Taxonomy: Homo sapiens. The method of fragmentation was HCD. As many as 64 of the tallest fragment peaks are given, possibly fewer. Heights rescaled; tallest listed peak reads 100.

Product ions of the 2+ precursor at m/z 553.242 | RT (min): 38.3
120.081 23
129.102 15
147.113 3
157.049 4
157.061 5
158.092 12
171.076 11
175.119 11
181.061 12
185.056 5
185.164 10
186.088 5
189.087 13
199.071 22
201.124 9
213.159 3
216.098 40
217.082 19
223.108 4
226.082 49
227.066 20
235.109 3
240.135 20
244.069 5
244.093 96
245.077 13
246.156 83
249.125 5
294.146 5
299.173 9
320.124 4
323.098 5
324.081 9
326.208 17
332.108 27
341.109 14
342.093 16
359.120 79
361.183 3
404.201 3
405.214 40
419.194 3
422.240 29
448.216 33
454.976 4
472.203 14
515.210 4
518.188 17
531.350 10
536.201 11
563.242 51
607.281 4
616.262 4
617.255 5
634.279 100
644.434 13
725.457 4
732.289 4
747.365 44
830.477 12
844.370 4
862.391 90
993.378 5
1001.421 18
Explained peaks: 158.092 (y1-NH3+) | 175.119 (y1+) | 216.098 (a2+) | 217.082 (internal ED-CO) | 226.082 (b2-H2O+) | 227.066 (b2-NH3+) | 244.093 (b2+) | 245.077 (internal ED) | 246.156 (y2+) | 341.109 (b3-H2O+) | 342.093 (b3-NH3+) | 359.120 (b3+) | 361.183 (y3+) | 448.216 (y4+) | 472.203 (b4+) | 563.242 (y5+) | 616.262 (y6-H2O+) | 617.255 (y6-NH3+) | 634.279 (y6+) | 747.365 (y7+) | 862.391 (y8+)
Matches:
* NEDLADSDAR, probability 99%
Modified residues: none
Calculated monoisotopic mass: 1104.4683 Da
Protein: Annexin A1 (ANXA1, P04083)
Position in protein: 195-204
Order taken from the database: N1-E2